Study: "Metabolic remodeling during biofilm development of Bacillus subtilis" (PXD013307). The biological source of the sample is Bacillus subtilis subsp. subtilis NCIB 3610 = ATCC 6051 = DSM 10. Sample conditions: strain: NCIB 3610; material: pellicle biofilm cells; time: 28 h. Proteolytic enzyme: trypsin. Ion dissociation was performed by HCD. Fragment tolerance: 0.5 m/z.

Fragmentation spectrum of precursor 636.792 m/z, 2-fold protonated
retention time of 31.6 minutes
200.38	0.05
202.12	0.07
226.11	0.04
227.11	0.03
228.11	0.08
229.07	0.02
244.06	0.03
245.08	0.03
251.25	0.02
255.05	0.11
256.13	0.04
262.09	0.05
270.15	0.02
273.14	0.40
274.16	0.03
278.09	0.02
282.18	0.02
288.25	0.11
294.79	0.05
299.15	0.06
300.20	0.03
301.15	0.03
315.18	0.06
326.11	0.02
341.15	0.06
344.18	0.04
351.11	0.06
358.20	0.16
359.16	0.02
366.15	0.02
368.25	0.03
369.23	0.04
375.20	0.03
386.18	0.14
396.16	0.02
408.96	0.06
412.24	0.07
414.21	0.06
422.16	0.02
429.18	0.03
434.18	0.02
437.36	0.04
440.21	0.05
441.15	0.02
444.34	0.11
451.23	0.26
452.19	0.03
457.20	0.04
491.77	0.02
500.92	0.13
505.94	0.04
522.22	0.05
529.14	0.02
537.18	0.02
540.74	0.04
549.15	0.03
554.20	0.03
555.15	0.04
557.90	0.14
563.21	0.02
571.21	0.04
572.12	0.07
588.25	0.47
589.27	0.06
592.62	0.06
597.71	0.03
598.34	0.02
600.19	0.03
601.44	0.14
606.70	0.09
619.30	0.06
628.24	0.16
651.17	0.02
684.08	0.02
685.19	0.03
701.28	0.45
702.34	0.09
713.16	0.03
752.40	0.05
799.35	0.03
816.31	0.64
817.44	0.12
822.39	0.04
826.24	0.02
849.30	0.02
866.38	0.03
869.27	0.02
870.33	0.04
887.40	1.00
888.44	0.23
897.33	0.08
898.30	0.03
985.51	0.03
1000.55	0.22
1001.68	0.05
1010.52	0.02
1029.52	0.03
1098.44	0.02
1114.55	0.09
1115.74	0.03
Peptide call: ENYNTEFLDK - 0.90
Elemental formula: C56H81N13O21 | Backbone bonds with an ion: 6 of 9 | Species: Bacillus subtilis | Residues whose order the peaks leave open: E1-N2, T5-E6, D9-K10
Ion assignments:
* 358.20 = y3-NH3
* 262.09 = y2
* 752.40 = y6
* 522.22 = y4
* 226.11 = b2-H2O
* 866.38 = y7
* 1029.52 = y8
* 375.20 = y3
* 245.08 = y2-NH3
* 359.16 = y3-NH3 iso1
* 849.30 = y7-NH3